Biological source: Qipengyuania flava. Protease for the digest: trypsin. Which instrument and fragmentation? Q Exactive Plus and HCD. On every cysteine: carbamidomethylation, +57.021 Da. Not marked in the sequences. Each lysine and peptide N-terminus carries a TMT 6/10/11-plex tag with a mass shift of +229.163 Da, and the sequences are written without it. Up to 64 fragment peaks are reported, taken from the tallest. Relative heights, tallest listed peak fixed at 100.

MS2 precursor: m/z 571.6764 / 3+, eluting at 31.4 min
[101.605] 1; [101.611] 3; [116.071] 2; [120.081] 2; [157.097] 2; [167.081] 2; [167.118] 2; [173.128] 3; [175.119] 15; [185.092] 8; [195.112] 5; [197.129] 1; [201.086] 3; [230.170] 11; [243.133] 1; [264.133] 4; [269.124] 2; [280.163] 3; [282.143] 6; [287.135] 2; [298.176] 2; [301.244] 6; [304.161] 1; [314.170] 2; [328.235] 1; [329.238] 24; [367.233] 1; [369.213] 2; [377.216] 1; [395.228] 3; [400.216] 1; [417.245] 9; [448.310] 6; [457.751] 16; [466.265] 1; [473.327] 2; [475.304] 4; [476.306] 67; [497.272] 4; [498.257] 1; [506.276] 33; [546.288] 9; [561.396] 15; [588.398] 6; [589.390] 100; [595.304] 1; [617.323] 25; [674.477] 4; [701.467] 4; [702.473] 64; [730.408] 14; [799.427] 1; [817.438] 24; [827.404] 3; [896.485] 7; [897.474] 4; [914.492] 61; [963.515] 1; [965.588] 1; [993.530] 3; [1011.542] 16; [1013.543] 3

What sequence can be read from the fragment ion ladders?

Neutral mass 1712.007 Da (precursor m/z 571.6764, 3+).

In the y series, reading runs from the C-terminus and begins at water plus a proton (19.018):
y1 175.119: +156.101 = R
y2 304.161: +129.042 = E
y3 417.245: +113.084 = L/I
y4 546.288: +129.043 = E
y5 617.323: +71.035 = A
y6 730.408: +113.085 = L/I
y7 817.438: +87.030 = S
y8 914.492: +97.054 = P
y9 1011.542: +97.050 = P
From the final y ion to the whole peptide (MH+): 701.47 = a stretch of undetermined residues

b series (read from the N-terminus; start 1.007, a proton):
b1 329.238: +328.231 = V with the terminal +229.16
b2 476.306: +147.068 = F
b3 589.390: +113.084 = L/I
b4 702.473: +113.083 = L/I

The assignment is VFILPPSIAELER, and calculation gives its mass as 1712.008 Da. The steps do not tell L from I, so the letters chosen there are not shown by the ladders.

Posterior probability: 99%
Assignments:
120.081 → imm. F
157.097 → PS-CO internal
167.081 → PS-H2O internal
167.118 → PP-CO internal
175.119 → y1
185.092 → PS internal
195.112 → PP internal
201.086 → AE internal
230.170 → whole tag
243.133 → EL internal
264.133 → PPS-H2O internal
280.163 → PSI-H2O internal
282.143 → PPS internal
287.135 → y2-NH3
298.176 → PSI internal
301.244 → a1
304.161 → y2
314.170 → IAE internal
329.238 → b1
369.213 → PSIA internal
395.228 → LPPS internal
400.216 → y3-NH3
417.245 → y3
448.310 → a2
457.751 → y8²⁺
466.265 → PPSIA internal
476.306 → b2
497.272 → y9-H2O²⁺
498.257 → PSIAE internal
506.276 → y9²⁺
546.288 → y4
561.396 → a3
589.390 → b3
595.304 → PPSIAE internal
617.323 → y5
674.477 → a4
702.473 → b4
730.408 → y6
799.427 → y7-H2O
817.438 → y7
896.485 → y8-H2O
897.474 → y8-NH3
914.492 → y8
993.530 → y9-H2O
1011.542 → y9